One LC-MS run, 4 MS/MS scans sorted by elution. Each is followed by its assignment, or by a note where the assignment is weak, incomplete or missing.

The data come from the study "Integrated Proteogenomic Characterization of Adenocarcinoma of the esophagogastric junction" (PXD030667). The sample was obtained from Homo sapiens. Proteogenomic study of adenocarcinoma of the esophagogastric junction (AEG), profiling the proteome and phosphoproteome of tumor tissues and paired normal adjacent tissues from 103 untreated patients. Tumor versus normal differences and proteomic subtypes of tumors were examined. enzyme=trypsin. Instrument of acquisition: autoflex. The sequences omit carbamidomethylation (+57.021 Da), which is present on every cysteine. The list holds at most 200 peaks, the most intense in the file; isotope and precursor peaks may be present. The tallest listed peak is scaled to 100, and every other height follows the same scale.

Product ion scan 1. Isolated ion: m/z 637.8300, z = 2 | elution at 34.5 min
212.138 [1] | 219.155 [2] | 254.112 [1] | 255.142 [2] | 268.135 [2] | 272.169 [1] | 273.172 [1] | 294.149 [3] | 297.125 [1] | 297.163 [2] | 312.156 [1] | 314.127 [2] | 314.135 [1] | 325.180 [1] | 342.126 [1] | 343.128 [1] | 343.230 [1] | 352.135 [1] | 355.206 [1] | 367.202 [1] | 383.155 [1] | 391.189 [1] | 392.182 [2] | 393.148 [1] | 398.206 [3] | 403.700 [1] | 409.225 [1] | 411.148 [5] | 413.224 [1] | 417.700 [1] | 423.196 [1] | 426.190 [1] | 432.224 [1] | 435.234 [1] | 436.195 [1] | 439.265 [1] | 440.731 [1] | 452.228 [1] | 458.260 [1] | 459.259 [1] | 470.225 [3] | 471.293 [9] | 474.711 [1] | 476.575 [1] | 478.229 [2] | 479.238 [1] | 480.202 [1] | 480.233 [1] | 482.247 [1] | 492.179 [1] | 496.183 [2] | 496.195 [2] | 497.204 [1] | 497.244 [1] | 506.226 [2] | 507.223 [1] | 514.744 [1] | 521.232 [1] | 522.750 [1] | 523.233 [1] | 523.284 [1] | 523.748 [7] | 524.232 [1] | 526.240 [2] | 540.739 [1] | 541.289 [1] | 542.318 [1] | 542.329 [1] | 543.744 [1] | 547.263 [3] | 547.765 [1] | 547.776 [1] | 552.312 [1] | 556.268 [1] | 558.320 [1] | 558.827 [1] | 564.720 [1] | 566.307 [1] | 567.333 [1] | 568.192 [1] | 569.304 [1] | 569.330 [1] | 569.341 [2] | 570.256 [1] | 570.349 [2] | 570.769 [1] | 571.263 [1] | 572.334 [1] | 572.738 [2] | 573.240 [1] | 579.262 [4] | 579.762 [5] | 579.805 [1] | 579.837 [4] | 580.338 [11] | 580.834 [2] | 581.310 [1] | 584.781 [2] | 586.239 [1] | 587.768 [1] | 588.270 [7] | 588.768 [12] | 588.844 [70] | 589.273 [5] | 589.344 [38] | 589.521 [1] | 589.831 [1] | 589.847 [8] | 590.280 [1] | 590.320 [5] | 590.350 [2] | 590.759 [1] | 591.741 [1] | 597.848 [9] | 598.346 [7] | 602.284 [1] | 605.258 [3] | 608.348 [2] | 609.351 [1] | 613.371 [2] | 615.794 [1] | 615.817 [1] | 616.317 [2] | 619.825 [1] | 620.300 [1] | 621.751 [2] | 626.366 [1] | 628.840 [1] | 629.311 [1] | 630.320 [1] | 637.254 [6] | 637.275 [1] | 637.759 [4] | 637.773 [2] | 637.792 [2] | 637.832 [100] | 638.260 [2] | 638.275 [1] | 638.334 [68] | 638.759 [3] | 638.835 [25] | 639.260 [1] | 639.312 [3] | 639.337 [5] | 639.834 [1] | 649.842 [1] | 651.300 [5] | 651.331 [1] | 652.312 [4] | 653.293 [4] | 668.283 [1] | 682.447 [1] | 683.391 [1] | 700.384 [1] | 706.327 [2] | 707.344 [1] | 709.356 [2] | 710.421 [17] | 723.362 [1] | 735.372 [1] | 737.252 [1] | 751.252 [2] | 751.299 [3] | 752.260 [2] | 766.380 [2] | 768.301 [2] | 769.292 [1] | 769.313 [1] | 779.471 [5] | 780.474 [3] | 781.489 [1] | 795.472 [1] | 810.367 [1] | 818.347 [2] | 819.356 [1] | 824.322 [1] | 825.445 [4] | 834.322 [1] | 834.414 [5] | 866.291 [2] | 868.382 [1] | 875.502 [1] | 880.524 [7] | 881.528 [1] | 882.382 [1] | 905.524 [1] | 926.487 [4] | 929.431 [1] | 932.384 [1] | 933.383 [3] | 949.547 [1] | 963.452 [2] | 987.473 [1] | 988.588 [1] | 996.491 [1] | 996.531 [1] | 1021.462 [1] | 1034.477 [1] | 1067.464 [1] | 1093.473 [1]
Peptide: RAS(ph)TPLPLSPR
ID confidence: fairly high, 85%
Modifications: phosphorylation on S3; Molecular formula: C52H92N17O18P; Calculated mass: 1273.6544 Da; Intensity explained: 51%; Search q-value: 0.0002; Residues whose order the peaks leave open: R1-S3, P7-S9, P10-R11
Fragment assignments: 255.142 is y(2)-NH3 | 272.169 is y(2) | 297.125 is b(5)^2+ | 297.163 is b(3)-H3PO4 | 398.206 is b(4)-H3PO4 | 496.195 is b(4) | 552.312 is y(5)-NH3 | 569.341 is y(5) | 588.844 is prec-H3PO4^2+ | 589.344 is prec-H3PO4^2+ M+1 | 589.847 is prec-H3PO4^2+ M+2 | 590.350 is prec-H3PO4^2+ M+3 | 608.348 is b(6)-H3PO4 | 609.351 is b(6)-H3PO4 M+1 | 628.840 is prec-H2O^2+ | 629.311 is prec-NH3^2+ | 637.832 is prec^2+ | 638.334 is prec^2+ M+1 | 638.835 is prec^2+ M+2 | 639.337 is prec^2+ M+3 | 706.327 is b(6) | 779.471 is y(7) | 780.474 is y(7) M+1 | 880.524 is y(8) | 881.528 is y(8) M+1 | 905.524 is b(9)-H3PO4 | 949.547 is y(9)-H3PO4

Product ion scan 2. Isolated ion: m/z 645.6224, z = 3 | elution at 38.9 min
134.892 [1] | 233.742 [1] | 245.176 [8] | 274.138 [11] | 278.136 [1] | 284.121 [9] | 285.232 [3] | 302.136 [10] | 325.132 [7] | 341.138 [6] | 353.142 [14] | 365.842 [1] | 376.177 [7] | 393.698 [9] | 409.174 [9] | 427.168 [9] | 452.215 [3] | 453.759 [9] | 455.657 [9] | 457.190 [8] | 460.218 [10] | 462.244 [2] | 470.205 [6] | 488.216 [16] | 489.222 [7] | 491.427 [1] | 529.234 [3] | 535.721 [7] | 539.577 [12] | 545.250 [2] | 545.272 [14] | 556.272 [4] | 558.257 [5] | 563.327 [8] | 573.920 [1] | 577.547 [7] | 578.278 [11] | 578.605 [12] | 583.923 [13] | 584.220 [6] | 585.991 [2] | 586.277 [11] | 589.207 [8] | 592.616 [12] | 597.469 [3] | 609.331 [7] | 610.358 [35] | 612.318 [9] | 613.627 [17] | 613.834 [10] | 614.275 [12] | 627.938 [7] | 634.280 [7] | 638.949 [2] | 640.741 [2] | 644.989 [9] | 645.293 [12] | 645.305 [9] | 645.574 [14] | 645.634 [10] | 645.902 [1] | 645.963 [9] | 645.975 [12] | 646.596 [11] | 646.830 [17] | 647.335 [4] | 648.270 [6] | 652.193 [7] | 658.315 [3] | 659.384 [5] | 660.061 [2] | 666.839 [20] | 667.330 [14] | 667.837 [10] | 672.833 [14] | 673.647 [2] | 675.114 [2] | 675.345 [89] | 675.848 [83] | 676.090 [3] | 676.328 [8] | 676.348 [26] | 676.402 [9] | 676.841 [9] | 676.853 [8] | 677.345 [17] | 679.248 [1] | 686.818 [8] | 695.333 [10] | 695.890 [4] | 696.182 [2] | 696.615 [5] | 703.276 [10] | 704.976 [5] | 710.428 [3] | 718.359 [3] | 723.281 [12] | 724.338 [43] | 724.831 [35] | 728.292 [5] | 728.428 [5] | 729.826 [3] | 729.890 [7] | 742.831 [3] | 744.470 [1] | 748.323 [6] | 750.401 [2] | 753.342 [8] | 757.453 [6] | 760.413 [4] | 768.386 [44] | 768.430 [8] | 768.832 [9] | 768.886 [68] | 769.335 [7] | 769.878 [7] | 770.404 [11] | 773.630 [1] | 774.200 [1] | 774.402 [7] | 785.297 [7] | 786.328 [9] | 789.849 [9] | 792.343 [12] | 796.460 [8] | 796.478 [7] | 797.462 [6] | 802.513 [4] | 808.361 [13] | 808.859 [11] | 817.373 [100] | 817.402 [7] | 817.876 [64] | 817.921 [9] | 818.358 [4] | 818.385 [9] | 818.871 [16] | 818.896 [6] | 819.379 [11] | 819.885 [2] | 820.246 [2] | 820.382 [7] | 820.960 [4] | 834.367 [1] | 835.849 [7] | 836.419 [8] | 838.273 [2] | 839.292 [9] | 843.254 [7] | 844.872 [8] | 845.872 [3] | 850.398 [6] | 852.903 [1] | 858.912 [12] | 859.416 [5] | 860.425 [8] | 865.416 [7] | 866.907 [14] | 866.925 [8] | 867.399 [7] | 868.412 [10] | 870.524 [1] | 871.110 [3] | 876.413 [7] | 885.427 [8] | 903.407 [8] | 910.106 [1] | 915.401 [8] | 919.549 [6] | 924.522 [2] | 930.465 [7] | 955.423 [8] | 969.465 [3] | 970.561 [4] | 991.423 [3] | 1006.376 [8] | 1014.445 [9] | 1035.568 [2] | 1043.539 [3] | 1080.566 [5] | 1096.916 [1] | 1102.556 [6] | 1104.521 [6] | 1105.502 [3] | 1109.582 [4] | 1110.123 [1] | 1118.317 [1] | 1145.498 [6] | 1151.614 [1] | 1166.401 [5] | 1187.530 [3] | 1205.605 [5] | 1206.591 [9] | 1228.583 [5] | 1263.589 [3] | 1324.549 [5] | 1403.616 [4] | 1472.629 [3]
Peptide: DSVWGS(ph)GGGQQSVNHLVK
ID confidence: medium, 65%
Other contenders: DSVWGSGGGQQS(ph)VNHLVK [very low, 20%]
Same sequence; the site is what is uncertain.
Fragment assignments under the best match: 274.138 is a(3) | 284.121 is b(3)-H2O | 302.136 is b(3) | 453.759 is y(8)-H2O^2+ | 460.218 is a(4) | 470.205 is b(4)-H2O | 488.216 is b(4) | 489.222 is b(4) M+1 | 545.250 is y(15)^3+ | 610.358 is y(5) | 612.318 is y(12)^2+ | 675.345 is y(14)-H3PO4^2+ | 675.848 is y(14)-H3PO4^2+ M+1 | 676.348 is y(14)-H3PO4^2+ M+2 | 676.853 is y(14)-H3PO4^2+ M+3 | 686.818 is y(13)-H2O^2+ | 724.338 is y(14)^2+ | 728.292 is b(8)-H3PO4 | 768.386 is y(15)-H3PO4^2+ | 768.886 is y(15)-H3PO4^2+ M+1 | 796.460 is y(7) | 797.462 is y(7) M+1 | 808.361 is y(15)-H2O^2+ | 808.859 is y(15)-H2O^2+ M+1 | 817.373 is y(15)^2+ | 817.876 is y(15)^2+ M+1 | 817.921 is y(16)-H3PO4^2+ | 866.907 is y(16)^2+ | 924.522 is y(8) | 1035.568 is y(9)-NH3 | 1109.582 is y(10)

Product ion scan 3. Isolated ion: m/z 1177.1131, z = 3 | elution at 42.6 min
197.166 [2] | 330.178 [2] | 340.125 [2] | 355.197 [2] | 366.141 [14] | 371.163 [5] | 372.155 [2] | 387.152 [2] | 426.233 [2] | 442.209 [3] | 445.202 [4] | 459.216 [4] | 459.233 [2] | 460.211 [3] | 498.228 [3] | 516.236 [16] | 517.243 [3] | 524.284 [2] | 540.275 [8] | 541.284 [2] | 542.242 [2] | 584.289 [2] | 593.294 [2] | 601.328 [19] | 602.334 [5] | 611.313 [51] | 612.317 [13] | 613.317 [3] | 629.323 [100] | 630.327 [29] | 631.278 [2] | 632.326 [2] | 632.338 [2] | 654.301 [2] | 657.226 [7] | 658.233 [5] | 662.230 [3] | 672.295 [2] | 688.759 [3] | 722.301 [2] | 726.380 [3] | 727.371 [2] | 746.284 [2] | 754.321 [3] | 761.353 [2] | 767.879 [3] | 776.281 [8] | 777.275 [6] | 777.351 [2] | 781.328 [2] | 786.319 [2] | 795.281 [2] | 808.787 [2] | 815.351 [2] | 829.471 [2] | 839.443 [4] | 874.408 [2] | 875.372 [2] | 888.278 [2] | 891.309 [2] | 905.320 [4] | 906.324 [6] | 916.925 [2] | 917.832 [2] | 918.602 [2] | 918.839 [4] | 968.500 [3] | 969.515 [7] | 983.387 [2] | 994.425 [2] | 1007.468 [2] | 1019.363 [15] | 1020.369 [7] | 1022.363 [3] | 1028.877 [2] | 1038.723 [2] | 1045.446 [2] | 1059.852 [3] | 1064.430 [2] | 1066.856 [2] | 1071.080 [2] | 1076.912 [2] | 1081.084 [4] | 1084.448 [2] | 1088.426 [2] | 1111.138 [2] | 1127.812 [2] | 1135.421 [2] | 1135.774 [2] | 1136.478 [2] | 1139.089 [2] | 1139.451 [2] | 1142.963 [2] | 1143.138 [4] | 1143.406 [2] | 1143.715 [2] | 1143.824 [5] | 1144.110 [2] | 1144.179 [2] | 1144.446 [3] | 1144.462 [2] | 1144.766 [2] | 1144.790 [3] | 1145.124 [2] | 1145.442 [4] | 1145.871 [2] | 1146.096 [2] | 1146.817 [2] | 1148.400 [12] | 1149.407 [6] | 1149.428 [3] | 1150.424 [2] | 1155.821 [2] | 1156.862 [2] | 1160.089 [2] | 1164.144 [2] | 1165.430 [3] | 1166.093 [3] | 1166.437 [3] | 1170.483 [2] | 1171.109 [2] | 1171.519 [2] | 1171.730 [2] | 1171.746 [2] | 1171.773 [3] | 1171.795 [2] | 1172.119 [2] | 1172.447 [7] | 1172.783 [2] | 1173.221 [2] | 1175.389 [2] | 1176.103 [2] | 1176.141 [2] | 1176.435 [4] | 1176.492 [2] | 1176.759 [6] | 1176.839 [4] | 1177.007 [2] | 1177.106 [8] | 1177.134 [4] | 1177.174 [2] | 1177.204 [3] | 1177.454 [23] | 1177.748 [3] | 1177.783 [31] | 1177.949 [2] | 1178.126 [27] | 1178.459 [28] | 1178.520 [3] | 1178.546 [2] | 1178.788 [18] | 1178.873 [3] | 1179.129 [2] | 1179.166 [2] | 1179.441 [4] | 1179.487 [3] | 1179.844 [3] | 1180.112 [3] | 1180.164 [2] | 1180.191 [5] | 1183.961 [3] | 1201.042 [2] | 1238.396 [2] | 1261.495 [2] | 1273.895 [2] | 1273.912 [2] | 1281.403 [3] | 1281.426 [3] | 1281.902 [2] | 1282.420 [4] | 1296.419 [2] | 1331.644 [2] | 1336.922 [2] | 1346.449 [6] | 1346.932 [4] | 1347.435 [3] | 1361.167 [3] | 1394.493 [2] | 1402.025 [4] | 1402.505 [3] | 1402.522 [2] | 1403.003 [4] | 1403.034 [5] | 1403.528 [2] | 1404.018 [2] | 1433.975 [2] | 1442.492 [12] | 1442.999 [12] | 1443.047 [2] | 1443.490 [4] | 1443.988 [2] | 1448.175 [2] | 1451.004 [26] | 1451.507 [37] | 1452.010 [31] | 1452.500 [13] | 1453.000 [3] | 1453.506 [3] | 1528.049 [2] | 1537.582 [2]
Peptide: GASAATGIPLES(ph)DEDSNDNDNDIENENCMHTN
ID confidence: low, 55%
Other contenders: GASAATGIPLESDEDS(ph)NDNDNDIENENCMHTN [very low, 35%]
Same sequence; the site is what is uncertain.
Fragment assignments under the best match: 371.163 is y(3) | 459.216 is b(6) | 498.228 is b(7)-H2O | 516.236 is b(7) | 517.243 is b(7) M+1 | 601.328 is a(8) | 602.334 is a(8) M+1 | 611.313 is b(8)-H2O | 612.317 is b(8)-H2O M+1 | 613.317 is b(8)-H2O M+2 | 629.323 is b(8) | 630.327 is b(8) M+1 | 662.230 is y(5) | 688.759 is y(11)^2+ | 726.380 is b(9) | 776.281 is y(6) | 839.443 is b(10) | 888.278 is y(7)-NH3 | 905.320 is y(7) | 917.832 is y(15)^2+ | 968.500 is b(11) | 1019.363 is y(8) | 1020.369 is y(8) M+1 | 1066.856 is y(18)-H2O^2+ | 1144.462 is prec-H3PO4^3+ | 1144.790 is prec-H3PO4^3+ M+1 | 1145.124 is prec-H3PO4^3+ M+2 | 1148.400 is y(9) | 1149.407 is y(9) M+1 | 1171.109 is prec-H2O^3+ | 1177.106 is prec^3+ | 1261.495 is y(10) | 1281.426 is y(21)^2+ | 1336.922 is y(22)-H2O^2+ | 1402.025 is y(24)-H3PO4^2+ | 1402.505 is y(23)^2+ | 1402.522 is y(24)-H3PO4^2+ M+1 | 1403.003 is y(23)^2+ M+1 | 1403.034 is y(24)-H3PO4^2+ M+2 | 1403.528 is y(24)-H3PO4^2+ M+3 | 1442.492 is y(24)-NH3^2+ | 1442.999 is y(24)-NH3^2+ M+1 | 1443.490 is y(24)-NH3^2+ M+2 | 1443.988 is y(24)-NH3^2+ M+3 | 1451.004 is y(24)^2+ | 1451.507 is y(24)^2+ M+1 | 1452.010 is y(24)^2+ M+2 | 1452.500 is y(24)^2+ M+3 | 1537.582 is y(27)-H3PO4^2+

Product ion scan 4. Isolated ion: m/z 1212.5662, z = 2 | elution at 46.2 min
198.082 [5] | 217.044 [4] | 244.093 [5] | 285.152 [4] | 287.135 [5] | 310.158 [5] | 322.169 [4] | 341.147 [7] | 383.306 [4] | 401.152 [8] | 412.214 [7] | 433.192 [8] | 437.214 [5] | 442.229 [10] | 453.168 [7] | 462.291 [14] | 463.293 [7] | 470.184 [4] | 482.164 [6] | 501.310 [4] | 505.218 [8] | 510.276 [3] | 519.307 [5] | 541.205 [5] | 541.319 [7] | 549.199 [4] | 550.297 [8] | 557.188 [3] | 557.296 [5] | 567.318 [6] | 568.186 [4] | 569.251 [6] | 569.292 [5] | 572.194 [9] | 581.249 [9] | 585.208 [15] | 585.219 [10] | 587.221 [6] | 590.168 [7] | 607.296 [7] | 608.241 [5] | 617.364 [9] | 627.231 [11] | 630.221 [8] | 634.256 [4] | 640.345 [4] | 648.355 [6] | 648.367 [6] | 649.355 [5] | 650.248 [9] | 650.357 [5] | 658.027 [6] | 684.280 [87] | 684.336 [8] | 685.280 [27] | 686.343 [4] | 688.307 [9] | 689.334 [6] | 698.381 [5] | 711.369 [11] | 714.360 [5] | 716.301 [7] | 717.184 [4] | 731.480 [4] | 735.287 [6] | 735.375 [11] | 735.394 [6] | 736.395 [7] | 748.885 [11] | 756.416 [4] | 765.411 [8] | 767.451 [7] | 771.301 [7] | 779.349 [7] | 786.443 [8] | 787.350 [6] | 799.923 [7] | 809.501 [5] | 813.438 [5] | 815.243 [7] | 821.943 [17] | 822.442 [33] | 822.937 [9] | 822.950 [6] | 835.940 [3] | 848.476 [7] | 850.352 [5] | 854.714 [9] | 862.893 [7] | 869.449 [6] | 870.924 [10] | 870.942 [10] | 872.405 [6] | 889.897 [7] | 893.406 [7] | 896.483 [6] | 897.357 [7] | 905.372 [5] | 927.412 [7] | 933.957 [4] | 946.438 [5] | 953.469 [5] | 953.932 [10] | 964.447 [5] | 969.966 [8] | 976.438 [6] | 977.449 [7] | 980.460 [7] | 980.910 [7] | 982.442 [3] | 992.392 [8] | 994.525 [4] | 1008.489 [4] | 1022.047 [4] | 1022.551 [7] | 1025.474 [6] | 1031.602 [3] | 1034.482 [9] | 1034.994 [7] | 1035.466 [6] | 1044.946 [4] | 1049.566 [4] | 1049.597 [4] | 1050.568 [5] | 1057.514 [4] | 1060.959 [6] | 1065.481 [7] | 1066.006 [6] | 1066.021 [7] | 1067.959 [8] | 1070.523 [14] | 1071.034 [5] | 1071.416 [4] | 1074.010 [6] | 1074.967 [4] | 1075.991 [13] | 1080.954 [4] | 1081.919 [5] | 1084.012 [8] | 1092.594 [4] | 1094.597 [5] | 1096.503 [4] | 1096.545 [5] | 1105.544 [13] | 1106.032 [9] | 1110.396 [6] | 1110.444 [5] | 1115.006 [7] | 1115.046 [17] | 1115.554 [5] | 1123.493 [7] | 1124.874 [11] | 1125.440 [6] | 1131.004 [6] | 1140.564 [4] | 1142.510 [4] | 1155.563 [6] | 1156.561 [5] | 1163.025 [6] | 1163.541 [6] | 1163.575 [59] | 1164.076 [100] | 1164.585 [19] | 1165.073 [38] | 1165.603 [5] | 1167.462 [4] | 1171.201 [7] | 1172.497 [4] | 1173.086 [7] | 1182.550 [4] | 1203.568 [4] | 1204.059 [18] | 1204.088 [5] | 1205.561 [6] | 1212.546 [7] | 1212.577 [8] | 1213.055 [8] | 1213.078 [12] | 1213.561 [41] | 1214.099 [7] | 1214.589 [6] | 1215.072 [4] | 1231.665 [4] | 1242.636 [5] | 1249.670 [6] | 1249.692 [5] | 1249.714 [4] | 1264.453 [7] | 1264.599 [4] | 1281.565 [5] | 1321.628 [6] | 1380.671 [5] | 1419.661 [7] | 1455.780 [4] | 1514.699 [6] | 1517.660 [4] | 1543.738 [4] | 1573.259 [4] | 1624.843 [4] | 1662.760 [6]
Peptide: VPNEEDPS(ph)LDRPFISEGTTLK
ID confidence: medium, 80%
Other contenders: VPNEEDPSLDRPFIS(ph)EGTTLK [very low, 5%]
Same sequence; the site is what is uncertain.
Fragment assignments under the best match: 341.147 is int PNE | 462.291 is y(4) | 463.293 is y(4) M+1 | 470.184 is int PNEE | 501.310 is y(5)-H2O | 519.307 is y(5) | 569.251 is b(5) | 648.355 is y(6) | 649.355 is y(6) M+1 | 684.280 is b(6) | 685.280 is b(6) M+1 | 735.394 is y(7) | 821.943 is y(15)-H3PO4^2+ | 822.442 is y(15)-H3PO4^2+ M+1 | 822.937 is y(15)-H3PO4^2+ M+2 | 822.950 is y(15)-H3PO4^2+ M+2 | 848.476 is y(8) | 850.352 is b(8)-H3PO4 | 870.924 is y(15)^2+ | 1008.489 is y(18)-H3PO4^2+ | 1092.594 is y(10) | 1131.004 is b(20)-NH3^2+ | 1163.025 is y(20)^2+ | 1163.575 is prec-H3PO4^2+ | 1164.076 is prec-H3PO4^2+ M+1 | 1164.585 is prec-H3PO4^2+ M+2 | 1203.568 is prec-H2O^2+ | 1204.059 is prec-NH3^2+ | 1231.665 is y(11)-NH3